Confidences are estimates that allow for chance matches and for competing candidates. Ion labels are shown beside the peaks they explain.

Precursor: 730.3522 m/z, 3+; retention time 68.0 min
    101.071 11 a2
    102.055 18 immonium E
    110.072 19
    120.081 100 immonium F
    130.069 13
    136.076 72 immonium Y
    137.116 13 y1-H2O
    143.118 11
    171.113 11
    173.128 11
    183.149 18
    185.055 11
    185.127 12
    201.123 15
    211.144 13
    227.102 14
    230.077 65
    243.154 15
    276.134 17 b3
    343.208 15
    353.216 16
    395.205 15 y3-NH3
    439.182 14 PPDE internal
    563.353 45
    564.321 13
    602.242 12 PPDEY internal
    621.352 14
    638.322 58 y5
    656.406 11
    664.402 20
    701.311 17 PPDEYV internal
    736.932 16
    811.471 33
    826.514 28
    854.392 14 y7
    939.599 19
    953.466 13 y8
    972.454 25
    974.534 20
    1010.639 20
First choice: AGFFLPPDEYVVTDPEQEK(+8)
Probability: 0.60
Measured neutral mass: 2188.035 Da

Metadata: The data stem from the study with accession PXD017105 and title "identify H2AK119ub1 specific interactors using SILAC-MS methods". The specimen is from Homo sapiens. SILAC-labelled 293T nuclear extract; pull-down with biotinylated H2A or H2AK119ub1 mononucleosomes on streptavidin beads; light and heavy eluates combined, in-gel digested; nano-LC-MS/MS on Easy nLC 1000 with Q Exactive. Sample details: strain: HEK293T; material: nuclear extract pull-down; extract: mononucleosome pull-down, in-gel digest; bait: H2AK119ub1 mononucleosome and unmodified H2A mononucleosome mixed. Protein cleavage by trypsin. MS/MS on Q Exactive, fragmentation by HCD.